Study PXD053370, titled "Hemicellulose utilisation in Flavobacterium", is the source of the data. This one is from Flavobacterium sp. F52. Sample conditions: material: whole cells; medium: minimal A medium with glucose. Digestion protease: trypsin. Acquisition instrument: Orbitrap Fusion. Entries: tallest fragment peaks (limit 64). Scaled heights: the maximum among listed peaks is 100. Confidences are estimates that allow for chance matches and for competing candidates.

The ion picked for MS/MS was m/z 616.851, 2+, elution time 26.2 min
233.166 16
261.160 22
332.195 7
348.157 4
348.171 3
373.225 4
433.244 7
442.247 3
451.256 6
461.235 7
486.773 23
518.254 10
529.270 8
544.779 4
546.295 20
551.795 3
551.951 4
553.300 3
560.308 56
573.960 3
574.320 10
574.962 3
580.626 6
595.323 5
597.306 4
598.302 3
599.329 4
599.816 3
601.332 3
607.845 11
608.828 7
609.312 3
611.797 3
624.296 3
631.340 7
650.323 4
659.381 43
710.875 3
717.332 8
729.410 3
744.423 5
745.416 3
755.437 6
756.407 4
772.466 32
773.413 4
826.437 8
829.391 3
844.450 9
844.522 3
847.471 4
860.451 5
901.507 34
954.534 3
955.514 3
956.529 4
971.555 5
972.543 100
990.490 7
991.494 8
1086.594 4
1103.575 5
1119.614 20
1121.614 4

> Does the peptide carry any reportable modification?
Nope.

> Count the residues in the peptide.
It contains 10 residues.

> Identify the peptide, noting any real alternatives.
IFAEIIRQDK
Certainty: 99%

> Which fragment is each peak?
- 546.295: y4
- 659.381: y5
- 772.466: y6
- 901.507: y7
- 451.256: y7^2
- 972.543: y8
- 486.773: y8^2
- 1119.614: y9
- 560.308: y9^2
- 261.160: b2
- 332.195: b3
- 461.235: b4
- 574.320: b5
- 971.555: b8
- 1086.594: b9
- 529.270: y4-NH3
- 755.437: y6-NH3
- 442.247: y7-H2O^2
- 955.514: y8-NH3
- 551.795: y9-NH3^2
- 954.534: b8-NH3
- 233.166: a2
- 433.244: a4
- 607.845: parent-H2O^2
Further peaks fit a co-eluting peptide: KIMDILQDQK, 2+, precursor 616.34. Ions: b3 373.225, y4 518.254, b5 601.332, y5 631.340, y6 744.423, y8 990.490, y9 1103.575